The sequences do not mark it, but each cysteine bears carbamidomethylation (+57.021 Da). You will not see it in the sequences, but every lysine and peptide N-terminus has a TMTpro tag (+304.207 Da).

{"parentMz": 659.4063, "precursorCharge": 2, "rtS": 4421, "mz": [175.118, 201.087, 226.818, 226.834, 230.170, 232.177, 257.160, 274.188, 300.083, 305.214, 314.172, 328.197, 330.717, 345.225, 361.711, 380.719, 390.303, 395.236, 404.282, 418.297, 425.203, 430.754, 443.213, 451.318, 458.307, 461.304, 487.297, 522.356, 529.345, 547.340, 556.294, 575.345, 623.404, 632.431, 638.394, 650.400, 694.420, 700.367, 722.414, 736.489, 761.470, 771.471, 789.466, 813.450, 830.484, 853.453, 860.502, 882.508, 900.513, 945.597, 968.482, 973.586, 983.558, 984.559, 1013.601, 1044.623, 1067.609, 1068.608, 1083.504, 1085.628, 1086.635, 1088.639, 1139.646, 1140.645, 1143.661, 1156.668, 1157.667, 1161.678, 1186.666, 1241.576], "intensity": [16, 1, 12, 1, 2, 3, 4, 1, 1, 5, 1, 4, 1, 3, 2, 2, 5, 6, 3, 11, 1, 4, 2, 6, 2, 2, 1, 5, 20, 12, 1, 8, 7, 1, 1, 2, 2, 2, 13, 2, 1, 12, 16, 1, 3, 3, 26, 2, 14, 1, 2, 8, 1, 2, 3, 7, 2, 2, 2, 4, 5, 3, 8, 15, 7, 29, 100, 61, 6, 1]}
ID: IEIEAIAVR [65%]; LEIEAIAVR [35%]
These differ only by I and L, which have the same mass.
Precursor neutral mass: 1316.798 Da
Assigned peaks for the first candidate: 175.118 (y1) | 274.188 (y2) | 345.225 (y3) | 458.307 (y4) | 529.345 (y5) | 771.471 (y7) | 900.513 (y8) | 418.297 (b1) | 547.340 (b2) | 789.466 (b4) | 860.502 (b5) | 973.586 (b6) | 1044.623 (b7) | 257.160 (y2-NH3) | 328.197 (y3-NH3) | 882.508 (y8-H2O) | 390.303 (a1) | 632.431 (a3) | 761.470 (a4) | 945.597 (a6) | 650.400 (parent-H2O(2+)) | 314.172 (int IEA) | 443.213 (int EIEA) | 305.214 (whole tag)
Likely co-fragmented peptide: VGNFMDDSAITAK (3+), giving 451.318 (y1) | 461.304 (b2) | 522.356 (y2) | 575.345 (b3) | 623.404 (y3) | 722.414 (b4) | 736.489 (y4) | 853.453 (b5) | 968.482 (b6) | 1083.504 (b7) | 1241.576 (b9)

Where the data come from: The peptides result from digestion with trypsin. Source instrument: Orbitrap Fusion Lumos.